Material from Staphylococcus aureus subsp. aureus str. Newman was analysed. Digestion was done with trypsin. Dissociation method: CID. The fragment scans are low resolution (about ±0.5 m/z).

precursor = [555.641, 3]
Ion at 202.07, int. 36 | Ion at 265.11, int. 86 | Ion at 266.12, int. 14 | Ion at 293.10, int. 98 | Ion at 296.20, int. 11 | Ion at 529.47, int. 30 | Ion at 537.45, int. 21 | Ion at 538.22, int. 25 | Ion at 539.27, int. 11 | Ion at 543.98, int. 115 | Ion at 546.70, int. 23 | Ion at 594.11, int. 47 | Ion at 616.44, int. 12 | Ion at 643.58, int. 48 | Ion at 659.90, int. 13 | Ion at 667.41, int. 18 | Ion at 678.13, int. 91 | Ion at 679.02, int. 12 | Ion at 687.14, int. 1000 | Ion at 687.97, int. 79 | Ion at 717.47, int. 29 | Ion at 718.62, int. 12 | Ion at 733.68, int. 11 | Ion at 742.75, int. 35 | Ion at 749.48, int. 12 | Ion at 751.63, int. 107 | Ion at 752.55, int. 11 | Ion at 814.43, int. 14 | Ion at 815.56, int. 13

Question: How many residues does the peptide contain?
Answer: 14 residues.

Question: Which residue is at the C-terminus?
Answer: Lysine, K.

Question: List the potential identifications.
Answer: YESVENLLTLIKDK
How sure: firm
Alternatives: none

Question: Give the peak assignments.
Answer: 265.11: a(2) | 293.10: b(2) | 529.47: y(9)^2 | 594.11: y(10)^2 | 643.58: y(11)^2 | 678.13: y(12)-H2O^2 | 687.14: y(12)^2 | 717.47: y(6) | 718.62: y(6) isotope | 751.63: y(13)^2